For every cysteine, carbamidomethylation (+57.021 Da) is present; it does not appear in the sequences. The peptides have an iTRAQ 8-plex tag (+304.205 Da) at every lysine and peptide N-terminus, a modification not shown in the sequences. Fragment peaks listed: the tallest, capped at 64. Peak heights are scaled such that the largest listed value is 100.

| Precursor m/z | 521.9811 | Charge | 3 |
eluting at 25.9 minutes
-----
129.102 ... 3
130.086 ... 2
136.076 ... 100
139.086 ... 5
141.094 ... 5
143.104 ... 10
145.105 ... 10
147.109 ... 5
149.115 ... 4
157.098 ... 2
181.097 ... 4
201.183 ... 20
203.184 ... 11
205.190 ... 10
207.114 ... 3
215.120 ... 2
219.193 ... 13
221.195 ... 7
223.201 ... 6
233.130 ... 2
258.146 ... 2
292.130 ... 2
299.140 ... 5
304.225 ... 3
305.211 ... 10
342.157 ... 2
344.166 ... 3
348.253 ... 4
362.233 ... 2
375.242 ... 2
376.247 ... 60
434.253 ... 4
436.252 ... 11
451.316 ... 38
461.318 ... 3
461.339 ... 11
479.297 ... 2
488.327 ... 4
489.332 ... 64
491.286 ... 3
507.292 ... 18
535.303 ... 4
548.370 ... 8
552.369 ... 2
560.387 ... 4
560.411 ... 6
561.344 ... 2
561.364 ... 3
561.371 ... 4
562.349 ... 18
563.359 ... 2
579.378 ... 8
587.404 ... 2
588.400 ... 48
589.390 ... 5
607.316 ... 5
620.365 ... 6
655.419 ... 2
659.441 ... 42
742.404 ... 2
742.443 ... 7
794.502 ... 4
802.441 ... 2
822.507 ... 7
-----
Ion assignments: 136.076 -> immonium Y, 292.130 -> internal YQ, 305.211 -> intact tag, 348.253 -> a1, 376.247 -> b1, 451.316 -> y1, 461.339 -> a2, 489.332 -> b2, 560.411 -> a3, 561.364 -> y2-H2O, 562.349 -> y2-NH3, 579.378 -> y2, 588.400 -> b3, 659.441 -> b4, 742.443 -> y3, 794.502 -> a5, 822.507 -> b5
Proposed sequence: ALVAYYQK (prob. 99%)
PTMs: only the fixed ones
Chemical formula: C60[13C]14H118N16[15N]2O18
Mass error: -4.3 ppm
Intensity explained: 64%
Bond coverage: 7 of 7
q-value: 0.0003
Observed mass: 1562.921 Da
Order not shown by the fragments: none

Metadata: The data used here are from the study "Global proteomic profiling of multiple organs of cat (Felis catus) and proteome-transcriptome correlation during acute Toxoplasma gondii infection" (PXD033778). The sample was prepared from Felis catus. Sample conditions: time: 7 days post-infection. Proteins were digested with trypsin. The experiment used TripleTOF 5600 as its mass spectrometer.